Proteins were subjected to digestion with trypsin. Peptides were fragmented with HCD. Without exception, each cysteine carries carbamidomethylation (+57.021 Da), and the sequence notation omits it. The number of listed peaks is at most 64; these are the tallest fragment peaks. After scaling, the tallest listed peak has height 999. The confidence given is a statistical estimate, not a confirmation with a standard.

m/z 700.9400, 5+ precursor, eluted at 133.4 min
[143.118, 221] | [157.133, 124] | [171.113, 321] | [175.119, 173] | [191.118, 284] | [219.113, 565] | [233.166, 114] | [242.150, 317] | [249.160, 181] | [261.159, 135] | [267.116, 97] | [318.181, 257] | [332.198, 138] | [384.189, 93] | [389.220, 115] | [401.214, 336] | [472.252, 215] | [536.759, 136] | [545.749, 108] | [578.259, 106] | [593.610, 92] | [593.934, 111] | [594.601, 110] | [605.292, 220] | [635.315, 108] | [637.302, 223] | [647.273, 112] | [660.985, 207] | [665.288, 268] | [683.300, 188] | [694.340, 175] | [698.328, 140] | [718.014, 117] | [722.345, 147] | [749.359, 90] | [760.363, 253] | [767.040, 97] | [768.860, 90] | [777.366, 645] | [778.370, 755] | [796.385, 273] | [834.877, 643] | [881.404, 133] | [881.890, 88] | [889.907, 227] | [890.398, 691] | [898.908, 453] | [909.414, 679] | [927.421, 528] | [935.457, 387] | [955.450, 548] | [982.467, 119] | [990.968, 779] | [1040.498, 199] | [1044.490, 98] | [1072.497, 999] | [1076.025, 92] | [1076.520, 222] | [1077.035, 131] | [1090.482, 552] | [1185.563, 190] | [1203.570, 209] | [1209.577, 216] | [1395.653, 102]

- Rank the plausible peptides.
  #1 ETLDHSIMYIFAVALQDGTWHHVNSYAPER (near certain, 99%)

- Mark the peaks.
  internal-AV-CO = 143.118; internal-AV = 171.113; y1 = 175.119; internal-FA-CO = 191.118; internal-FA = 219.113; internal-IF-CO = 233.166; internal-LQ = 242.150; internal-IF = 261.159; internal-FAV = 318.181; internal-IFA = 332.198; y3-NH3 = 384.189; internal-FAVA = 389.220; y3 = 401.214; y4 = 472.252; y9 2+ = 536.759; b9 2+ = 545.749; b5-H2O = 578.259; y10 2+ = 605.292; y5 = 635.315; y16 3+ = 637.302; y17 3+ = 660.985; b6-H2O = 665.288; b6 = 683.300; y11 2+ = 698.328; y6 = 722.345; y13-NH3 2+ = 768.860; y13 2+ = 777.366; b7-H2O = 778.370; b7 = 796.385; y14 2+ = 834.877; y15-H2O 2+ = 889.907; y15-NH3 2+ = 890.398; y15 2+ = 898.908; b8-H2O = 909.414; b8 = 927.421; y8 = 935.457; y16 2+ = 955.450; y17-NH3 2+ = 982.467; y17 2+ = 990.968; y18 2+ = 1040.498; y19 2+ = 1076.025; y19 2+ 13C = 1076.520; b9 = 1090.482; b10-H2O = 1185.563; b10 = 1203.570; y10 = 1209.577; y11 = 1395.653

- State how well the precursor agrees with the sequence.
  Theoretical m/z 700.9397; mass error +0.5 ppm.

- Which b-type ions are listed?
  b6, b7, b8, b9 and b10.